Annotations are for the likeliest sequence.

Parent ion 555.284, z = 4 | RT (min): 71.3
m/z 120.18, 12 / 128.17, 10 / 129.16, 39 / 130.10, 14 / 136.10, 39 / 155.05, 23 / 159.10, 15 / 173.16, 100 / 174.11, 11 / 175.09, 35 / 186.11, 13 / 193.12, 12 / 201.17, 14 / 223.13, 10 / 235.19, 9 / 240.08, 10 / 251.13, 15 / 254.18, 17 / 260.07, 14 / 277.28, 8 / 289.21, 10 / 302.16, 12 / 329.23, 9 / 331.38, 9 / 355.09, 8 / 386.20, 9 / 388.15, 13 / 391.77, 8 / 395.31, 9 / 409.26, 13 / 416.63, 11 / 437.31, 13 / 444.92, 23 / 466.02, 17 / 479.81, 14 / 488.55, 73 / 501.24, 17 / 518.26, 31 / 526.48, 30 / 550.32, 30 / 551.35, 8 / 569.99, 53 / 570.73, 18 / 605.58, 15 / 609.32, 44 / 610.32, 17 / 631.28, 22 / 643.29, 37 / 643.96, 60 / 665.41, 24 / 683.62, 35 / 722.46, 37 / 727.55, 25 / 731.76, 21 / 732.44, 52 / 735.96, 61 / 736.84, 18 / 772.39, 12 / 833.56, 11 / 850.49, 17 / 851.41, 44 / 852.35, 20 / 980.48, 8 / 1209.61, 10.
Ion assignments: y12^2 735.96; y9^2 569.99; immonium Y 136.10; y10^2 643.29; y1 175.09; b4-18 or y13-18^3 518.26; y8^2 526.48; y7^2 444.92; b5-18 631.28; y6-17 772.39; immonium F 120.18; y2 331.38; y6^2 395.31
Sequence: EYKDIVGQFSYVVETERR
Conf.: 90%
Also possible: none in contention
Calculated monoisotopic mass: 2217.1066 Da
Share of listed intensity explained: 26%
Bond coverage: 8 of 17
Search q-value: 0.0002
Source protein: DUF2469 family protein (MSMEI_2382, I7FBG0)
Residues: 20-37
Taxon: Mycolicibacterium smegmatis
Precursor neutral mass: 2217.107 Da
Residues whose order the peaks leave open: E1-V6, G7-Q8, V13-E16

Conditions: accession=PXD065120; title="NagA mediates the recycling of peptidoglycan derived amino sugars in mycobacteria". The sample was obtained from Mycolicibacterium smegmatis. Sample details: material: whole cells; medium: Middlebrook 7H9; time: mid-exponential phase (OD600 0.8); genotype: nagA deletion mutant. Peptides were produced with trypsin as the protease. Note that the instrument was Orbitrap Fusion. The fragment scans are low resolution (about ±0.5 m/z).